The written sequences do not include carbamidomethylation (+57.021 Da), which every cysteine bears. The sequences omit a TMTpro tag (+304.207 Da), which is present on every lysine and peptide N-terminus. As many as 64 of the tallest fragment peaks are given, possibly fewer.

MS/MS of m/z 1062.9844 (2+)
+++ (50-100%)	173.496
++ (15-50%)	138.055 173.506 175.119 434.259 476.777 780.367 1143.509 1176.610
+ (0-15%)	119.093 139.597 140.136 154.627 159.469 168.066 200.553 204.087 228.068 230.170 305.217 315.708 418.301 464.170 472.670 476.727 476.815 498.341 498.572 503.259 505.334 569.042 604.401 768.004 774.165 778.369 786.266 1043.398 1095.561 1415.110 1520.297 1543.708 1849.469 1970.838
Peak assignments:
| m/z | ion |
|---|---|
| 175.119 | y1 |
| 503.259 | y4 |
| 780.367 | y6 |
| 1143.509 | y9 |
| 434.259 | b1 |
| 778.369 | b4-H2O |
| 305.217 | intact tag |
Candidate peptides:
- ETCTWFTDNYEQAR [0.90]
Elemental formula: C86[13C]7H134N22[15N]2O31S
Theoretical neutral mass: 2123.9543 Da
Precursor error: -0.0 ppm
Cleavages seen: 5 of 13
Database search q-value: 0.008
Protein's organism: Mus musculus
Neutral mass: 2123.954 Da
Residues whose order the peaks leave open: T2-W5, F6-D8, N9-Y10, E11-A13

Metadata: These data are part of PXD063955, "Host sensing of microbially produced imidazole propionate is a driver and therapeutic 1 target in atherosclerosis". The specimen is from Mus musculus. Proteolysis: trypsin. MS instrument: Orbitrap Fusion | fragmentation: HCD.